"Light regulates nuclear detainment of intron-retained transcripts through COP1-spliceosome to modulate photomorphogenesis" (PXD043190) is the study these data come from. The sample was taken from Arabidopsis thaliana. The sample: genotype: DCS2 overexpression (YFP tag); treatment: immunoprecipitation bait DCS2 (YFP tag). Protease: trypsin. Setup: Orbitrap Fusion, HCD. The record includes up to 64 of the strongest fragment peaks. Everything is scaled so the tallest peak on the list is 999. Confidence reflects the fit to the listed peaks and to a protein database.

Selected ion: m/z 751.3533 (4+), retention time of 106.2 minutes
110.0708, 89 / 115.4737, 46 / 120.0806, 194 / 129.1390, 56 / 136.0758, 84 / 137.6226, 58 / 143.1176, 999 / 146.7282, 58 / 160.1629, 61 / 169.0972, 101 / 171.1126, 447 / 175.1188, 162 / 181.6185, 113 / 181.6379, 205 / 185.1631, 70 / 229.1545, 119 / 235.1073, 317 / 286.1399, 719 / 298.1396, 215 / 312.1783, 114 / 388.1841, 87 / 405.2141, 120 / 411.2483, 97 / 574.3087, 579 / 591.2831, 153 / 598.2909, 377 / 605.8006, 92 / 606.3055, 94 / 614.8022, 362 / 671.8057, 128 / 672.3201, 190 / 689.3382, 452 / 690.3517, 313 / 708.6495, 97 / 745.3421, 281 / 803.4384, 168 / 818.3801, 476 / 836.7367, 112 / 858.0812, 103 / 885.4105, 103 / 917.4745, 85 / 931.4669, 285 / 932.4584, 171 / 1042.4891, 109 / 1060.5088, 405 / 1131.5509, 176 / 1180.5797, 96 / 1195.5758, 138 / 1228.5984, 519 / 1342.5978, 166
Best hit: GLDFPDIQHVINYDM(+15.99)PAEIEN(+0.98)YVHR (high)
Calculated mass: 3001.3916 Da | Error: -2.5 ppm | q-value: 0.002 | Measured neutral mass: 3001.384 Da | Order not shown by the fragments: G1-L2, F4-M15
Peak assignments:
143.1176: a(2)
286.1399: b(3)
574.3087: y(4)
1228.5984: y(10)
818.3801: y(6)
689.3382: y(5)
171.1126: b(2)
1060.5088: y(8)
614.8022: y(10)²⁺
931.4669: y(7)
298.1396: internal PAE
120.0806: imm. F
1131.5509: y(9)
175.1188: y(1)
312.1783: y(2)
1042.4891: y(8)-H2O
169.0972: internal PA
411.2483: y(3)
606.3055: y(10)-H2O²⁺ M+1
605.8006: y(10)-H2O²⁺
110.0708: imm. H
136.0758: imm. Y